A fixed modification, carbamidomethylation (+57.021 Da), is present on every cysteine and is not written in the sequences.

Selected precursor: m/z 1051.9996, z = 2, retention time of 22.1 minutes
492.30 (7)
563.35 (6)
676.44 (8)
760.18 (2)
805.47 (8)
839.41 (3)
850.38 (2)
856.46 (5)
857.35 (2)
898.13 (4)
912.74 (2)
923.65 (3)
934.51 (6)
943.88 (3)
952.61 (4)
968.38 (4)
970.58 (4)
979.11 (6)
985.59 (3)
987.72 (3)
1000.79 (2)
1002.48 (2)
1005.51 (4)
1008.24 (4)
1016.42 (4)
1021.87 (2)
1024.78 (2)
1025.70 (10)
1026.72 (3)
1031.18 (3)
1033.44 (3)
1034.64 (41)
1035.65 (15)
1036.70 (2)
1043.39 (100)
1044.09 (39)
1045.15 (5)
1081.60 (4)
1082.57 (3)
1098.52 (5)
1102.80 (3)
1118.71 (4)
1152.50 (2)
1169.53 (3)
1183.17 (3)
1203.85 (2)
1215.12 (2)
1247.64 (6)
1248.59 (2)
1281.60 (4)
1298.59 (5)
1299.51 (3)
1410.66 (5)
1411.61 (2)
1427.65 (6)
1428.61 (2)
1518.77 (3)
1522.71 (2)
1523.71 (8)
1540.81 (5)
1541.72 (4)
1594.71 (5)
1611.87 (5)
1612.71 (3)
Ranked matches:
* QAQQERDELAEEIANSSGK | 0.99
PTMs: none
Monoisotopic mass: 2101.9876 Da
Mass error: -1.4 ppm
Share of listed intensity explained: 59%
Backbone bonds with an ion: 10 of 18
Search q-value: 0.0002
Precursor neutral mass: 2101.985 Da
Fragment annotation:
492.30,y5
563.35,y6
676.44,y7
805.47,y8
839.41,b7-NH3
856.46,b7
857.35,b7 13C
934.51,y9
952.61,y17(2+)
968.38,b8-NH3
985.59,b8
1005.51,y10
1043.39,parent-H2O(2+)
1081.60,b9-NH3
1082.57,b9-NH3 13C
1098.52,b9
1118.71,y11
1152.50,b10-NH3
1169.53,b10
1247.64,y12
1248.59,y12 13C
1281.60,b11-NH3
1298.59,b11
1299.51,b11 13C
1410.66,b12-NH3
1411.61,b12-NH3 13C
1427.65,b12
1428.61,b12 13C
1518.77,y14
1522.71,b13-H2O
1523.71,b13-NH3
1540.81,b13
1541.72,b13 13C
1594.71,b14-NH3
1611.87,b14
1612.71,b14 13C

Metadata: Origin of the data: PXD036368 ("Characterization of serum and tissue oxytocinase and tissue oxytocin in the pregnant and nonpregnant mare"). The specimen is from Equus caballus. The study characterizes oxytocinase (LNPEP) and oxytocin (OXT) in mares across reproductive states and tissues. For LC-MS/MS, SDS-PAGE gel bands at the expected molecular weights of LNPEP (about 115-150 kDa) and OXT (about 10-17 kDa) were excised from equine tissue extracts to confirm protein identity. Proteolysis: trypsin. Mass spectrometer used: Orbitrap Fusion. Fragment tolerance: 0.5 m/z.